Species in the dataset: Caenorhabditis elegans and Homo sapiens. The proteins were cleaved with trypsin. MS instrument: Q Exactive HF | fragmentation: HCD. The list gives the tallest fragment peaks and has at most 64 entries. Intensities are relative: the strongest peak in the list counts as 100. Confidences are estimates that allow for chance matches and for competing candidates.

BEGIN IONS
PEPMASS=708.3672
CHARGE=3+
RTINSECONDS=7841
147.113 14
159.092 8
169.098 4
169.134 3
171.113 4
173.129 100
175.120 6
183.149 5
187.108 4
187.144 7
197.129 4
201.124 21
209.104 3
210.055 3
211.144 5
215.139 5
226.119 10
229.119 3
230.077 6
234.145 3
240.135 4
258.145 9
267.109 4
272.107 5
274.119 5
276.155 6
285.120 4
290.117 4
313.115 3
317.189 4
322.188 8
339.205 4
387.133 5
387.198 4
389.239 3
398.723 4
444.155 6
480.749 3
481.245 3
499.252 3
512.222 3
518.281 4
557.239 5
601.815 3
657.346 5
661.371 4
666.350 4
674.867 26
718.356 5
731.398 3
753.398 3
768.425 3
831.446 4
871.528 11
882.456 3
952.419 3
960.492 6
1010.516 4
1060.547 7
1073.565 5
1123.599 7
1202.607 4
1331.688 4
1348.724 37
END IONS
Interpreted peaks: 147.11 [y1], 276.16 [y2], 389.24 [y3], 518.28 [y4], 768.43 [y6], 882.46 [y7], 1010.52 [y8], 1123.60 [y9], 1348.72 [y11], 674.87 [y11²⁺], 731.40 [y12²⁺], 201.12 [b2], 258.15 [b3], 1331.69 [y11-NH3], 666.35 [y11-NH3²⁺], 240.14 [b3-H2O], 173.13 [a2], 171.11 [int IG], 183.15 [int IP-CO], 187.14 [int TI-CO], 197.13 [int TI-H2O], 211.14 [int IP], 215.14 [int TI], 226.12 [int PQ], 230.08 [int GDG], 272.11 [int GMT-H2O], 290.12 [int GMT], 339.21 [int IPQ]
Possible identities:
- SIGDGMTIPQLQNHLEIEK (very strong, 99%)
Modifications: none
Molecular formula: C91H151N25O31S
Monoisotopic mass: 2122.0729 Da
Error: +3.3 ppm
Bond coverage: 12 of 18
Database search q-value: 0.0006
Protein match: Activating signal cointegrator 1 complex subunit 3 (CELE_Y54E2A.4, Q9XWI1)
Location: 1829-1847
Organism: Caenorhabditis elegans
Order taken from the database: S1-I2, D4-T7, P9-Q10, H14-L15